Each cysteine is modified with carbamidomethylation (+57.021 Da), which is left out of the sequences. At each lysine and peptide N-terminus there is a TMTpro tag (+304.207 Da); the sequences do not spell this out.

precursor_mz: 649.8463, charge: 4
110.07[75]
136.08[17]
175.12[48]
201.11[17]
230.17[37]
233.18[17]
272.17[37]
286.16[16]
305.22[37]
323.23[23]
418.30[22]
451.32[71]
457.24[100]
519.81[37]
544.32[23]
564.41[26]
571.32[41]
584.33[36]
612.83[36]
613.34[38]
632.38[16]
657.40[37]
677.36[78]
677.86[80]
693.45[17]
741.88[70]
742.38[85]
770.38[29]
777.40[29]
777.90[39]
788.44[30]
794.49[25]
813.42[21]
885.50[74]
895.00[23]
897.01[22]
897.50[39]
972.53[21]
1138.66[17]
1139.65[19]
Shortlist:
* GKEDEGEEAASPMLQIQR - confident
PTMs: only the fixed ones | Molecular formula: C97[13C]14H184N26[15N]4O38S | Calculated monoisotopic mass: 2595.3460 Da | Source protein: Cytoplasmic dynein 1 heavy chain 1 (DYNC1H1, Q14204)
Peak annotations:
175.12 y1
305.22 tag ion
519.81 b4^2+
544.32 y4
584.33 b5^2+
612.83 b6^2+
613.34 b6^2+ isotope
657.40 y5
677.36 b7^2+
677.86 b7^2+ isotope
741.88 b8^2+
742.38 b8^2+ isotope
777.40 b9^2+
777.90 b9^2+ isotope
788.44 y6
885.50 y7
972.53 y8

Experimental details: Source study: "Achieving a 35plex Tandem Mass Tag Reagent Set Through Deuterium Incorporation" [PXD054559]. Source species: Homo sapiens. Conditions of this sample: material: cells. For digestion, trypsin was used. Fragmentation = HCD.